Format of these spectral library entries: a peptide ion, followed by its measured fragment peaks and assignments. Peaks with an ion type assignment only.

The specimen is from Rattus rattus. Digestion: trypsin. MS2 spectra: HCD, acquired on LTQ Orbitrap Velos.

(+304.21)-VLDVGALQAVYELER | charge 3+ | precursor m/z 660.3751
101.071  13 = Q immonium
136.076  32 = Y immonium
158.092  8 = y1-NH3
175.119  44 = y1
200.103  6 = QA internal
215.139  9 = EL-CO internal
229.118  6 = LD internal
235.144  8 = VY-CO internal
242.150  13 = LQ internal
243.134  9 = EL internal
263.139  8 = VY internal
265.118  10 = YE-CO internal
287.135  8 = y2-NH3
293.113  26 = YE internal
304.162  7 = y2
305.208  12 = whole tag
376.282  11 = a1
400.219  8 = y3-NH3
404.278  63 = b1
417.246  20 = y3
517.361  22 = b2
546.288  14 = y4
632.389  100 = b3
709.352  33 = y5
731.455  16 = b4
788.479  61 = b5
808.420  19 = y6
831.522  11 = a6
859.516  49 = b6
879.456  25 = y7
972.603  6 = b7
990.493  8 = y8-NH3
1007.518  11 = y8
Probability: 99%